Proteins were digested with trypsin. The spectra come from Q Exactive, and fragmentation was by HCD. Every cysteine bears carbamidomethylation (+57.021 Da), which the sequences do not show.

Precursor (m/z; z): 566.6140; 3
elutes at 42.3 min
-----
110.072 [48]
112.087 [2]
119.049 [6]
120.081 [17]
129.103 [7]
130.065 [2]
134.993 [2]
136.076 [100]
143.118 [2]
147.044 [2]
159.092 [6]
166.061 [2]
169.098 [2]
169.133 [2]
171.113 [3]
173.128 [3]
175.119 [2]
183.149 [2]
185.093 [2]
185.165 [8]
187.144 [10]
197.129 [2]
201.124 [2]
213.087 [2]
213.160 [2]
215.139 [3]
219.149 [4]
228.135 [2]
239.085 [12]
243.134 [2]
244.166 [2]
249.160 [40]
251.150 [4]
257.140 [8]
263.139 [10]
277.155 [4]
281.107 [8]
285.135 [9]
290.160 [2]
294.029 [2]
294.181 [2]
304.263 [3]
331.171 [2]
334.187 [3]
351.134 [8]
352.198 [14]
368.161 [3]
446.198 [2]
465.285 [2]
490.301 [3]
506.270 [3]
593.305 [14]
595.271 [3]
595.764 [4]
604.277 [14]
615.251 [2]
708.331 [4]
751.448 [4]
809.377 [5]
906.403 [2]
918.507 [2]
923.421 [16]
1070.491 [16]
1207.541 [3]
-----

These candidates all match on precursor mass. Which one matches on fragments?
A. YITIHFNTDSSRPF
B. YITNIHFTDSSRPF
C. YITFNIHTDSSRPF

A, i.e. YITIHFNTDSSRPF. Matched b and y fragment ions: 10 for A, 6 for B and 6 for C.

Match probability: 99%
Assignments:
imm H 110.072
imm R-NH3 112.087
imm F 120.081
imm Y 136.076
internal IT-CO 187.144
internal IT-H2O 197.129
internal IT 215.139
a2 249.160
internal IH 251.150
internal HF-CO 257.140
y2 263.139
b2 277.155
internal HF 285.135
internal SSR 331.171
internal TIH-H2O 334.187
internal TIH 352.198
internal DSSR 446.198
internal ITIH 465.285
y4 506.270
y5 593.305
y10-H2O(2+) 595.271
y10-NH3(2+) 595.764
y10(2+) 604.277
y6 708.331
y7 809.377
y8-NH3 906.403
y8 923.421
y9 1070.491
y10 1207.541